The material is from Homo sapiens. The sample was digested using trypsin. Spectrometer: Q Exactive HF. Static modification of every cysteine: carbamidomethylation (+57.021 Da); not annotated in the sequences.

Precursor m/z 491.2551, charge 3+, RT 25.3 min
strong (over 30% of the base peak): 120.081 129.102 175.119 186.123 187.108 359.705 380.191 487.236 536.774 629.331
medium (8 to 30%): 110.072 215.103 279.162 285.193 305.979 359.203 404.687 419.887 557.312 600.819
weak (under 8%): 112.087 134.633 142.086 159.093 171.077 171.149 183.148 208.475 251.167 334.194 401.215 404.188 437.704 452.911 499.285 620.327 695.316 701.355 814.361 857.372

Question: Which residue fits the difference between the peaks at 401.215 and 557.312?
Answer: The distance between the peaks is 156.097, which fits the residue mass of arginine (R), 156.101.

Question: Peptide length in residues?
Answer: 13 residues long.

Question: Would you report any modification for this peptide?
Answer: No, none.

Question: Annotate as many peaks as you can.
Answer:
187.11,a2
629.33,y11^2
536.77,y9^2
186.12,int. GK
487.24,y8^2
380.19,y6^2
175.12,y1
279.16,y4^2
419.89,y11^3
600.82,y10^2
285.19,int. VGK
557.31,y4
215.10,b2
401.22,y3
499.29,b5
437.70,y7^2
857.37,y7-NH3
452.91,y12^3
620.33,y11-H2O^2
112.09,imm(R-NH3)

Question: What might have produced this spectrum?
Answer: DVGKVVDSDRPER (prob. 99%)